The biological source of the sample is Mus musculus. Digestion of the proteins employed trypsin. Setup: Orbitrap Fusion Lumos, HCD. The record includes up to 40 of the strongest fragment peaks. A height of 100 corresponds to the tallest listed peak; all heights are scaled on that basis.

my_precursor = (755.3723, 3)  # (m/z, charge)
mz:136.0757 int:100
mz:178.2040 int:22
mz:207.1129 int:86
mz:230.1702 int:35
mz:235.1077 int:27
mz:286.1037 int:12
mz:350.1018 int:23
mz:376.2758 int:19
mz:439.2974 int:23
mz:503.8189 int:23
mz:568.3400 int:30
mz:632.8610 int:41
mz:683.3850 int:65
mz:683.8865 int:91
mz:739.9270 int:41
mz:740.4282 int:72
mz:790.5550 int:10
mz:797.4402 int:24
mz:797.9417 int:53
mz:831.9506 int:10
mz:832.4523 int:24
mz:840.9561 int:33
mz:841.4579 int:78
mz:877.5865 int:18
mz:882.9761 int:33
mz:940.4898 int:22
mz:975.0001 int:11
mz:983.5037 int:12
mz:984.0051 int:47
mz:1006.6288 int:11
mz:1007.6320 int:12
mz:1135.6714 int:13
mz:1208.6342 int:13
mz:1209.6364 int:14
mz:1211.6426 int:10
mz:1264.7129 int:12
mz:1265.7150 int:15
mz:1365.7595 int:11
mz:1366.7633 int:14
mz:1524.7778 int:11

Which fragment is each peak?
- 136.0757: immonium Y
- 207.1129: a2
- 230.1702: intact tag
- 235.1077: b2
- 350.1018: int SDM[Oxidation]
- 376.2758: y1
- 439.2974: y4++
- 503.8189: y5++
- 568.3400: y6++
- 632.8610: y7++
- 683.3850: y8++
- 683.8865: y8++ 13C
- 739.9270: y9++
- 740.4282: y9++ 13C
- 790.5550: y3
- 797.4402: y10++
- 831.9506: y11-H2O++
- 840.9561: y11++
- 877.5865: y4
- 1006.6288: y5
- 1007.6320: y5 13C
- 1135.6714: y6
- 1264.7129: y7
- 1265.7150: y7 13C
- 1365.7595: y8
- 1366.7633: y8 13C

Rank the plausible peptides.
AYSDM[Oxidation]SDLTEEESGK[TMT6plex]K[TMT6plex]
Assignment confidence: high

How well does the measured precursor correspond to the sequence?
+0.8 ppm, based on a calculated m/z of 755.3717.

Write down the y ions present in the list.
y1, y3, y4, y5, y6, y7, y8, y9, y10 and y11.

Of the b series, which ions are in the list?
b2.